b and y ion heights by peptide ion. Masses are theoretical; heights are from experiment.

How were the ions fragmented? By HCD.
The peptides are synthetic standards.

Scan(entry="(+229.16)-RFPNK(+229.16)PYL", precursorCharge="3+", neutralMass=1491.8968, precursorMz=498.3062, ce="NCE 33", Mz=np.array([132.102, 193.639, 267.173, 295.165, 372.721, 386.271, 392.218, 551.350, 681.408, 744.435, 749.476, 960.572]), intensity=np.array([15, 24, 15, 33, 18, 15, 100, 64, 9, 12, 15, 12]), ion=["y1", "b1++", "b2++", "y2", "b4++", "b1", "y3", "b5++", "b7++", "b4", "y4", "y6"])

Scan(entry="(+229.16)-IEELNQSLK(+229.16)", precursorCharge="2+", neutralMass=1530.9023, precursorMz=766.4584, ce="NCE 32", Mz=np.array([343.254, 376.276, 472.297, 489.360, 576.392, 601.339, 704.450, 714.424, 818.493, 828.466, 931.577, 956.525, 1043.557, 1060.620, 1156.641, 1189.663]), intensity=np.array([73, 100, 64, 36, 54, 87, 31, 49, 59, 42, 40, 34, 33, 31, 20, 55]), ion=["b1", "y1", "b2", "y2", "y3", "b3", "y4", "b4", "y5", "b5", "y6", "b6", "b7", "y7", "b8", "y8"])

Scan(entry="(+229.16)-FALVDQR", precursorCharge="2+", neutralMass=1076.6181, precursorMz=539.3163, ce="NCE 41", Mz=np.array([175.119, 303.178, 377.239, 418.204, 448.276, 517.273, 561.360, 630.357, 660.428, 701.394, 775.455]), intensity=np.array([22, 100, 20, 2, 35, 1, 31, 1, 8, 4, 20]), ion=["y1", "y2", "b1", "y3", "b2", "y4", "b3", "y5", "b4", "y6", "b5"])

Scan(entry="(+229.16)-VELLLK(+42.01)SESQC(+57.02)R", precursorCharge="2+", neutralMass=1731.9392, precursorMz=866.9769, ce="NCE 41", Mz=np.array([175.119, 329.239, 335.150, 458.281, 463.208, 484.323, 550.240, 571.365, 679.283, 684.449, 766.315, 797.533, 936.420, 967.639, 1049.504, 1054.671, 1162.589, 1275.673, 1404.715, 1558.835]), intensity=np.array([28, 43, 10, 100, 7, 2, 31, 64, 4, 55, 11, 23, 10, 6, 11, 3, 9, 7, 8, 3]), ion=["y1", "b1", "y2", "b2", "y3", "b6++", "y4", "b3", "y5", "b4", "y6", "b5", "y7", "b6", "y8", "b7", "y9", "y10", "y11", "b11"])

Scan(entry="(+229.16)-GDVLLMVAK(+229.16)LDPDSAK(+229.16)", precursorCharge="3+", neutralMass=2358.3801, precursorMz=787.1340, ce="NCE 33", Mz=np.array([376.276, 402.219, 447.313, 501.287, 534.345, 614.371, 649.372, 666.400, 693.433, 701.919, 727.455, 746.425, 749.975, 751.453, 807.489, 816.973, 858.496, 861.452, 873.515, 913.529, 930.057, 957.564, 974.536, 979.592, 1028.601]), intensity=np.array([3, 8, 1, 3, 14, 4, 1, 2, 10, 4, 4, 53, 8, 3, 100, 3, 3, 5, 2, 8, 2, 2, 2, 3, 1]), ion=["y1", "b2", "y2", "b3", "y3", "b4", "y4", "y8++", "b9++", "y9++", "b5", "y5", "b10++", "y10++", "b11++", "y11++", "b6", "y6", "y12++", "b13++", "y13++", "b7", "y7", "y14++", "b8"])

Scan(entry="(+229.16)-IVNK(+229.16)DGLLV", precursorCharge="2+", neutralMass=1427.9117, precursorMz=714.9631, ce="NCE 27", Mz=np.array([231.170, 343.254, 344.254, 442.323, 457.315, 514.829, 543.340, 556.366, 599.882, 656.424, 873.561, 987.604, 1086.672]), intensity=np.array([2, 19, 3, 9, 6, 100, 6, 2, 59, 85, 1, 4, 6]), ion=["y2", "b1", "y3", "b2", "b4++", "b5++", "b6++", "b3", "b7++", "b8++", "y6", "y7", "y8"])

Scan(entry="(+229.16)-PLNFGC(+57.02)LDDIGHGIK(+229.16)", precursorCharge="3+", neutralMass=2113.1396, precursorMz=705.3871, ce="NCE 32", Mz=np.array([342.224, 370.734, 376.276, 427.276, 440.307, 484.790, 489.360, 542.303, 546.381, 554.350, 598.845, 678.861, 683.440, 701.418, 707.372, 740.462, 758.440, 780.906, 784.890, 813.401, 837.927, 853.546, 869.943, 894.469, 918.471, 968.573, 1031.555, 1083.600, 1146.582, 1196.684, 1261.608, 1374.693, 1431.714]), intensity=np.array([68, 32, 42, 35, 11, 20, 22, 5, 100, 14, 3, 3, 22, 14, 4, 51, 17, 3, 19, 22, 5, 6, 6, 2, 22, 4, 5, 6, 16, 2, 56, 14, 30]), ion=["y4++", "y5++", "y1", "y6++", "b2", "y7++", "y2", "y8++", "y3", "b3", "y9++", "y10++", "y4", "b4", "y11++", "y5", "b5", "y12++", "b12++", "b13++", "y13++", "y6", "b14++", "y14++", "b6", "y7", "b7", "y8", "b8", "y9", "b9", "b10", "b11"])

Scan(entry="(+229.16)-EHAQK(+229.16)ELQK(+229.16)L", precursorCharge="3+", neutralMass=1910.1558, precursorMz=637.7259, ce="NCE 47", Mz=np.array([132.102, 359.213, 489.360, 496.272, 526.816, 567.309, 591.338, 617.418, 695.367, 708.453, 711.909, 730.502, 776.982, 859.545]), intensity=np.array([4, 100, 36, 65, 10, 41, 24, 29, 28, 13, 10, 23, 6, 18]), ion=["y1", "b1", "y2", "b2", "b5++", "b3", "b6++", "y3", "b4", "y8++", "b8++", "y4", "y9++", "y5"])

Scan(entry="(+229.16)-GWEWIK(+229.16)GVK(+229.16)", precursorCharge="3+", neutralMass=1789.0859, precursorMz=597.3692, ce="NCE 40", Mz=np.array([287.192, 376.276, 445.315, 473.271, 475.344, 501.857, 532.366, 594.897, 602.314, 629.871, 658.382, 659.418, 707.916, 752.458, 788.393, 889.624, 901.477, 1002.708, 1188.787]), intensity=np.array([40, 80, 14, 31, 17, 16, 91, 31, 100, 19, 19, 17, 10, 8, 68, 24, 41, 7, 6]), ion=["b1", "y1", "y4++", "b2", "y2", "y5++", "y3", "y6++", "b3", "b6++", "b7++", "y7++", "b8++", "y8++", "b4", "y4", "b5", "y5", "y6"])

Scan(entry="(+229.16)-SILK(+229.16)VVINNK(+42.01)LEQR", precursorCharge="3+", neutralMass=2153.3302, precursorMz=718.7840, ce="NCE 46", Mz=np.array([175.119, 303.178, 317.202, 430.286, 432.220, 450.818, 500.352, 543.370, 545.304, 549.886, 606.428, 663.450, 715.410, 720.471, 829.453, 900.628, 943.496, 999.697, 1056.580, 1155.648, 1254.716]), intensity=np.array([80, 77, 100, 73, 16, 76, 76, 45, 16, 46, 20, 23, 14, 33, 16, 14, 28, 12, 23, 24, 21]), ion=["y1", "y2", "b1", "b2", "y3", "b4++", "b5++", "b3", "y4", "b6++", "b7++", "b8++", "y5", "b9++", "y6", "b4", "y7", "b5", "y8", "y9", "y10"])

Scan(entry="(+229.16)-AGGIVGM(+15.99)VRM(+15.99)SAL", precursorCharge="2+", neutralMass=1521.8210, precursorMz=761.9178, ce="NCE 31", Mz=np.array([203.139, 290.171, 301.207, 358.229, 415.250, 437.206, 528.334, 543.818, 593.308, 617.336, 627.403, 660.852, 684.424, 692.376, 696.370, 831.460, 896.433, 930.528, 995.501, 1222.628]), intensity=np.array([12, 4, 97, 33, 38, 5, 100, 53, 11, 10, 93, 11, 80, 13, 30, 35, 17, 21, 13, 12]), ion=["y2", "y3", "b1", "b2", "b3", "y4", "b4", "b9++", "y5", "b10++", "b5", "b11++", "b6", "y6", "b12++", "b7", "y8", "b8", "y9", "y12"])

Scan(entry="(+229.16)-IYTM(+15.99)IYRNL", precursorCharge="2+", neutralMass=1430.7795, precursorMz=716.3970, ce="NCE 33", Mz=np.array([132.102, 246.145, 343.254, 402.246, 506.318, 565.309, 593.828, 607.365, 650.850, 678.393, 754.401, 825.429, 867.485, 926.476, 1030.548, 1089.540]), intensity=np.array([2, 14, 100, 10, 35, 14, 56, 22, 28, 12, 32, 6, 32, 10, 9, 33]), ion=["y1", "y2", "b1", "y3", "b2", "y4", "b7++", "b3", "b8++", "y5", "b4", "y6", "b5", "y7", "b6", "y8"])